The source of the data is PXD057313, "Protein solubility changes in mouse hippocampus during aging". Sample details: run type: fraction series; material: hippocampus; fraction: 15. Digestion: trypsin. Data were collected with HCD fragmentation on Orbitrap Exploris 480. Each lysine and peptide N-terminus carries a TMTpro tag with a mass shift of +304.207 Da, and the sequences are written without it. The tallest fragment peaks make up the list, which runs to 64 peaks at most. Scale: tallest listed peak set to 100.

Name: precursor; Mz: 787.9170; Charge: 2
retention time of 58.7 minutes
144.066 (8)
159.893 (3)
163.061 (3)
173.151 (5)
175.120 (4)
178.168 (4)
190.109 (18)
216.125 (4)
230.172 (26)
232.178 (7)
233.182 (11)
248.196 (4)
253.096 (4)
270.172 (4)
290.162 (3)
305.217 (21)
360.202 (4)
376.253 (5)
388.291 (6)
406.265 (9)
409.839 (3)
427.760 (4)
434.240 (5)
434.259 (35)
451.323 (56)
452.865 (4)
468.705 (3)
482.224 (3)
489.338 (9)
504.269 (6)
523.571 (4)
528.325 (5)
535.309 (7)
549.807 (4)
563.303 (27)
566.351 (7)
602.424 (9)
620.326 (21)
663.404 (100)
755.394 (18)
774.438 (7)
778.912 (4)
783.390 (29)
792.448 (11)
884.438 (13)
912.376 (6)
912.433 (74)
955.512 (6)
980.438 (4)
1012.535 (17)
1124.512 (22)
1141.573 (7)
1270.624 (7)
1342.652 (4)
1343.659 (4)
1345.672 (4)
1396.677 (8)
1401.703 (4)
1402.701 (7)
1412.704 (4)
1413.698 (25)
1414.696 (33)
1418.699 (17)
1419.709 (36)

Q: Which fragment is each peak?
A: y1 +K = 451.32, y2 +D = 566.35, y3 +P = 663.40, y4 +E = 792.45, y5 +Y = 955.51, y6 +G = 1012.54, y7 +E = 1141.57, b1 +E = 434.26, b2 +E = 563.30, b3 +G = 620.33, b4 +Y = 783.39, b5 +E = 912.43, b7 +PD = 1124.51, y4-H2O = 774.44, a1 = 406.27, a2 = 535.31, a4 = 755.39, a5 = 884.44, precursor-H2O^2 = 778.91, cleaved tag = 305.22

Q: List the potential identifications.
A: EEGYEPDK
Match probability: 99%

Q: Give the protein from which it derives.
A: Microtubule-associated protein 1B (Map1b, P14873), residues 1028 to 1035.

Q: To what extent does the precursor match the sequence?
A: With a calculated m/z of 787.9133, the error comes to +4.7 ppm.

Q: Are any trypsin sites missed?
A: It has none.